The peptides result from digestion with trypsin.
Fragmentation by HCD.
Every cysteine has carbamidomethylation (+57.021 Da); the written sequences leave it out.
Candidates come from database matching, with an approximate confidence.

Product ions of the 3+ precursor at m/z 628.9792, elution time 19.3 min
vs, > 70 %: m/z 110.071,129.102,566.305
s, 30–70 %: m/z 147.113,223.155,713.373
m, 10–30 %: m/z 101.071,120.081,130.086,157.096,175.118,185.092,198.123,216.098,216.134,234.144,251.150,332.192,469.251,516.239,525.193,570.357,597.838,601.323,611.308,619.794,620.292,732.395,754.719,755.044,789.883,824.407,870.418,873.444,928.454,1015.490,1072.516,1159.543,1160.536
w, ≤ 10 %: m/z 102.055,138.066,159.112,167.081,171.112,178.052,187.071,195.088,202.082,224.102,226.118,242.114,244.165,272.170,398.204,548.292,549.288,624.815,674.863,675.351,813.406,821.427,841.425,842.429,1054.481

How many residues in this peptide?
Number of residues: 19.

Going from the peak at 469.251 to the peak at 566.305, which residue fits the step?
For a gap of 97.054, the match is proline (P), with residue mass 97.053.

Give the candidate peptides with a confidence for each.
GGSKGQ[+0.9840]LPSGSSQFPHGQK
Estimated probability: 99%
Lower-ranked matches: nothing close

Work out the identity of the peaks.
- y1, 147.11
- y3, 332.19
- y4, 469.25
- y5, 566.31
- y6, 713.37
- y7, 841.43
- y8, 928.45
- y9, 1015.49
- y10, 1072.52
- y11, 1159.54
- y16²⁺, 842.43
- b3, 202.08
- b6, 516.24
- b9, 813.41
- b10, 870.42
- y1-H2O, 129.10
- y1-NH3, 130.09
- y7-NH3, 824.41
- y12-H2O²⁺, 619.79
- y12-NH3²⁺, 620.29
- b7-H2O, 611.31
- b9-H2O²⁺, 398.20
- PS-CO internal, 157.10
- PS-H2O internal, 167.08
- PS internal, 185.09
- GQ[+0.9840] internal, 187.07
- HG internal, 195.09
- SK-H2O internal, 198.12
- SQ internal, 216.10
- SK internal, 216.13
- PSG-H2O internal, 224.10
- PSG internal, 242.11
- imm(Q), 101.07
- imm(H), 110.07
- imm(F), 120.08
- y11 iso1, 1160.54